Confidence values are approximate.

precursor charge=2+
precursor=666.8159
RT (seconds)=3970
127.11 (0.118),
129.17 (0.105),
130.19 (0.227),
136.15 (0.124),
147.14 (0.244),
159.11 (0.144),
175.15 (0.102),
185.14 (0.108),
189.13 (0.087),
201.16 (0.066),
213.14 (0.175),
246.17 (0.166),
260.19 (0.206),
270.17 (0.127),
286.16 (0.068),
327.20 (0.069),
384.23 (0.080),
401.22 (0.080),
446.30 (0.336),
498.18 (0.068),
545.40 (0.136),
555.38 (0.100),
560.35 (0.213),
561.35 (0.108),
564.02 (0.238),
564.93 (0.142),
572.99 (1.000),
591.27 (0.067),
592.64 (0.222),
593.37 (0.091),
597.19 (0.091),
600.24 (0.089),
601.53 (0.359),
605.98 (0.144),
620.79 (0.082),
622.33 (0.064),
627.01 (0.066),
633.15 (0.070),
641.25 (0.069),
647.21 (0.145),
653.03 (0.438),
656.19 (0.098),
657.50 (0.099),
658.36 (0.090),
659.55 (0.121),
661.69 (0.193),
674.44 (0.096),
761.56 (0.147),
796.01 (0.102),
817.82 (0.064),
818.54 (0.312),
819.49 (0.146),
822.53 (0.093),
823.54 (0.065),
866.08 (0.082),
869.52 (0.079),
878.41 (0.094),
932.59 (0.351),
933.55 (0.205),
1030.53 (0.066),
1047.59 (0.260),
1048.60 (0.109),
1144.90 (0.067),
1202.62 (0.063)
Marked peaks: 129.17 = y1-H2O, 130.19 = y1-NH3, 147.14 = y1, 159.11 = imm W, 189.13 = b2, 260.19 = y2, 286.16 = b3, 384.23 = b4-NH3, 401.22 = b4, 446.30 = y3, 498.18 = b5-NH3, 545.40 = y4, 564.02 = y10-H2O++, 572.99 = y10++, 601.53 = y11++, 641.25 = b7-H2O, 674.44 = y5, 761.56 = y6, 818.54 = y7, 819.49 = y7 isotope, 869.52 = b9-H2O, 932.59 = y8, 933.55 = y8 isotope, 1030.53 = y9-NH3, 1047.59 = y9, 1048.60 = y9 isotope
Possible sequences:
* MGPDNGSEVWLK, 99%
PTMs: none
Molecular formula: C58H89N15O19S
Theoretical neutral mass: 1331.6180 Da
Precursor error: -0.6 ppm
Intensity explained: 54%
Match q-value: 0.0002
Observed mass: 1331.617 Da
Stretches of unproven order: none

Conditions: The peptides come from proteins digested with trypsin. MS instrument: Orbitrap Fusion | fragmentation: HCD. Low-resolution MS/MS; allow 0.5 m/z on fragment masses.